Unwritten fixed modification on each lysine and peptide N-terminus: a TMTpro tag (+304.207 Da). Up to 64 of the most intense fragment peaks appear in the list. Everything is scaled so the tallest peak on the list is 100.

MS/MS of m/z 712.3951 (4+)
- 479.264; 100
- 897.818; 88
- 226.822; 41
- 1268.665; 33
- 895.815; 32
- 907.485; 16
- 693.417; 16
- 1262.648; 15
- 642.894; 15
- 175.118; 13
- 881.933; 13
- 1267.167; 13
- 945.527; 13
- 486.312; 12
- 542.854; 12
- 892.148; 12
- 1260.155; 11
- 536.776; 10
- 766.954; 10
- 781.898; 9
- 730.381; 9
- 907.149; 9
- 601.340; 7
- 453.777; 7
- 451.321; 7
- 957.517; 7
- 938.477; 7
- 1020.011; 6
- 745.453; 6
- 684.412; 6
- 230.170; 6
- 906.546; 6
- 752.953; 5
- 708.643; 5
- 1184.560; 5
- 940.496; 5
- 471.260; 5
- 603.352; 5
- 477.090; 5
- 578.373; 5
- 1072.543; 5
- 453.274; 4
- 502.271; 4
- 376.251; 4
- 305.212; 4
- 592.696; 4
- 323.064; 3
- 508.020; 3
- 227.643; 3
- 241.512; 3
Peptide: AKYIAETFLEDAREVNNVR
Match confidence: near certain, 99%
Mods: only the fixed ones
Molecular formula: C114[13C]14H206N30[15N]4O38
Monoisotopic mass: 2845.5583 Da
Precursor error: -2.5 ppm
Intensity explained: 46%
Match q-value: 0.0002
Measured neutral mass: 2845.551 Da
Stretches of unproven order: L9-E10, A12-R13, N16-V18
Annotation: 175.118 (y_1 +R) | 502.271 (y_4 +NNV) | 601.340 (y_5 +V) | 730.381 (y_6 +E) | 957.517 (y_8 +AR) | 479.264 (y_8^2+) | 1072.543 (y_9 +D) | 536.776 (y_9^2+) | 781.898 (y_13^2+) | 881.933 (y_15^2+ +AE) | 938.477 (y_16^2+ +I) | 1020.011 (y_17^2+ +Y) | 376.251 (b_1 +A) | 486.312 (b_3^2+ +KY) | 542.854 (b_4^2+ +I) | 578.373 (b_5^2+ +A) | 642.894 (b_6^2+ +E) | 693.417 (b_7^2+ +T) | 766.954 (b_8^2+ +F) | 945.527 (b_11^2+ +LED) | 940.496 (y_8-17) | 1184.560 (y_10-17) | 684.412 (b_7-18^2+) | 305.212 (intact tag)

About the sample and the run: Enzymatic digestion was performed using trypsin. Which instrument? Orbitrap Fusion Lumos.